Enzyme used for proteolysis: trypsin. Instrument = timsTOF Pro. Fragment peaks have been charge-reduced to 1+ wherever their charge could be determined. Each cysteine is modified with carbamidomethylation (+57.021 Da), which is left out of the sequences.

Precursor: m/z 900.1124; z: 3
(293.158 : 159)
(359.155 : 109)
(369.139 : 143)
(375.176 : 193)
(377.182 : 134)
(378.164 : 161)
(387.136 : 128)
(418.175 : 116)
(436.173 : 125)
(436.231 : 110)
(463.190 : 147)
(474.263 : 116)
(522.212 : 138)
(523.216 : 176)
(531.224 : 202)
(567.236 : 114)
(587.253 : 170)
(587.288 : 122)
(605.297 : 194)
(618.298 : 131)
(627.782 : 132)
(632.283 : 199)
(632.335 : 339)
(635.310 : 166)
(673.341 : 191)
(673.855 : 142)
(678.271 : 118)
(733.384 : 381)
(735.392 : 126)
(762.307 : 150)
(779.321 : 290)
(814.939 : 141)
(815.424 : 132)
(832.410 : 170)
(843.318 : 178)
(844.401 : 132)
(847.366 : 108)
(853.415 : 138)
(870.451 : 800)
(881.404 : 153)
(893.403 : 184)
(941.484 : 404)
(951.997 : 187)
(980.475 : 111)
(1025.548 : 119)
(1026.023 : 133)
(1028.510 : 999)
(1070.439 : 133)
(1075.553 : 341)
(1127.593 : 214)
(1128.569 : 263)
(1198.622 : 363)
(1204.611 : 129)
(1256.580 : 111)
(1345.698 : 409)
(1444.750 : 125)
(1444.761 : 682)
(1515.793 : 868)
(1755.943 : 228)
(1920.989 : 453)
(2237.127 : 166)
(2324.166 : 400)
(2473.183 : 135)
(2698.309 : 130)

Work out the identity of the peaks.
b3 (375.18), y4 (474.26), b5-H2O (531.22), b6-H2O (632.28), y6 (632.34), y13++ (673.34), y7 (733.38), b7-NH3 (762.31), b7 (779.32), y16++ (814.94), y8-NH3 (853.42), y8 (870.45), y9 (941.48), y18-NH3++ (952.00), y10 (1028.51), b9 (1070.44), y20++ (1075.55), y11 (1127.59), y12 (1198.62), y13 (1345.70), y14 (1444.75), y15 (1515.79), y21 (2237.13), y22 (2324.17), prec (2698.31)

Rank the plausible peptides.
1. NLM(+15.99)SSTEYQIAVFAVSAHTASEGLR, 0.99

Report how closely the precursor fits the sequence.
+3.2 ppm, based on a calculated m/z of 900.1096.